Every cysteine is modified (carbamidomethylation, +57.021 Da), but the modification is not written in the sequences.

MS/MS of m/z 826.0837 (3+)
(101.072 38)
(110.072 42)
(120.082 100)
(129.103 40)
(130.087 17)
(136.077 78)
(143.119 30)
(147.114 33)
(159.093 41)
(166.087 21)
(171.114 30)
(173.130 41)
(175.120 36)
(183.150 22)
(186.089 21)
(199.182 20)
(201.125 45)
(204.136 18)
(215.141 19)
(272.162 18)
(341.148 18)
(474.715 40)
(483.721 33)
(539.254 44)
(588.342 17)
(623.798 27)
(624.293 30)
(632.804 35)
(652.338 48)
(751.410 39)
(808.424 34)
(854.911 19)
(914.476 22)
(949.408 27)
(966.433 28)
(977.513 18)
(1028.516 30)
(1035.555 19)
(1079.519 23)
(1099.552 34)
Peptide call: QQAEHSAVDIQGLANYVISTM[+15.9949]GK (confidence 99%)
Calculated mass: 2475.2064 Da; Mass error: +9.2 ppm; Share of listed intensity explained: 73%; Bonds covered: 11 of 22; Precursor neutral mass: 2475.229 Da
Fragment assignments: 147.114 [y1] | 204.136 [y2] | 539.254 [y5] | 652.338 [y6] | 751.410 [y7] | 914.476 [y8] | 1028.516 [y9] | 1099.552 [y10] | 966.433 [b9] | 483.721 [b9 2+] | 1079.519 [b10] | 632.804 [b12 2+] | 129.103 [y1-H2O] | 130.087 [y1-NH3] | 588.342 [y6-CH4SO] | 1035.555 [y10-CH4SO] | 949.408 [b9-NH3] | 474.715 [b9-H2O 2+] | 623.798 [b12-H2O 2+] | 624.293 [b12-NH3 2+] | 854.911 [b16-NH3 2+] | 101.072 [a1] | 143.119 [internal-AV-CO] | 171.114 [internal-AV] | 173.130 [internal-IS-CO] | 186.089 [internal-QG] | 201.125 [internal-IS] | 110.072 [Imm-H] | 136.077 [Imm-Y]

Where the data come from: Taxonomy: Homo sapiens. Sample details: material: saliva; clinical group: healthy; fraction: 8. Proteolytic enzyme: trypsin. Fragmentation technique: HCD.